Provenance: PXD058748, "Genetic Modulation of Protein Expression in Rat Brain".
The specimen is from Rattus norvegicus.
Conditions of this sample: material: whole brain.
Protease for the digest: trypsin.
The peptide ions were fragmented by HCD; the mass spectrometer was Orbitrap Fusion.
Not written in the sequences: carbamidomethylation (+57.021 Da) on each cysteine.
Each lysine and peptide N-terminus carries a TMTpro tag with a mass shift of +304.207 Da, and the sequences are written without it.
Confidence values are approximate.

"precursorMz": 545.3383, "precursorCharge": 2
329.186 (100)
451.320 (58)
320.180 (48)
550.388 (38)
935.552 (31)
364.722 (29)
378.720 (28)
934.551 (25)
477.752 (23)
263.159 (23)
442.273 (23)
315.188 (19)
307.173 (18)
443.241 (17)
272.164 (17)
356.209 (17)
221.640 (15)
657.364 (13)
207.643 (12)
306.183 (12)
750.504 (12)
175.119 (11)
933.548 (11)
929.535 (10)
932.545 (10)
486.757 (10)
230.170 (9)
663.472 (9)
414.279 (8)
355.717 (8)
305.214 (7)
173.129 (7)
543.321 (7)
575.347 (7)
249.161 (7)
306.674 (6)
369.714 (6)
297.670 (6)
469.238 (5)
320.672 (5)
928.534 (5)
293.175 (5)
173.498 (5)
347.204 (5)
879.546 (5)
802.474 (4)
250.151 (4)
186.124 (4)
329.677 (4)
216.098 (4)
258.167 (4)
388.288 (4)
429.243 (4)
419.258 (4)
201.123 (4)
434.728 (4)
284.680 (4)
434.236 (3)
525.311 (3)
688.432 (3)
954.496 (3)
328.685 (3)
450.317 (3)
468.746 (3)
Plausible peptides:
  NVGLNLR [90%]
PTMs: only the fixed ones
Elemental formula: C41[13C]7H85N13[15N]2O13
Mass error: -0.6 ppm
Matched intensity: 5%
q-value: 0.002
Source protein: Protein-tyrosine kinase 2-beta (Ptk2b, P70600)
Location: 912-918
Ions assigned:
329.186 (100) <?>
451.320 (58) <?>
320.180 (48) <?>
550.388 (38) <?>
935.552 (31) <?>
364.722 (29) <?>
378.720 (28) <?>
934.551 (25) <?>
477.752 (23) <?>
263.159 (23) <?>
442.273 (23) <?>
315.188 (19) <?>
307.173 (18) <?>
443.241 (17) <?>
272.164 (17) <?>
356.209 (17) <?>
221.640 (15) <?>
657.364 (13) <?>
207.643 (12) <?>
306.183 (12) <?>
750.504 (12) <?>
175.119 (11) <y1>
933.548 (11) <?>
929.535 (10) <?>
932.545 (10) <?>
486.757 (10) <?>
230.170 (9) <?>
663.472 (9) <?>
414.279 (8) <?>
355.717 (8) <?>
305.214 (7) <tag ion>
173.129 (7) <?>
543.321 (7) <?>
575.347 (7) <b3>
249.161 (7) <?>
306.674 (6) <?>
369.714 (6) <?>
297.670 (6) <?>
469.238 (5) <?>
320.672 (5) <?>
928.534 (5) <?>
293.175 (5) <?>
173.498 (5) <?>
347.204 (5) <?>
879.546 (5) <?>
802.474 (4) <b5>
250.151 (4) <?>
186.124 (4) <?>
329.677 (4) <?>
216.098 (4) <?>
258.167 (4) <y4++>
388.288 (4) <?>
429.243 (4) <?>
419.258 (4) <b1>
201.123 (4) <?>
434.728 (4) <?>
284.680 (4) <?>
434.236 (3) <?>
525.311 (3) <?>
688.432 (3) <b4>
954.496 (3) <?>
328.685 (3) <?>
450.317 (3) <?>
468.746 (3) <?>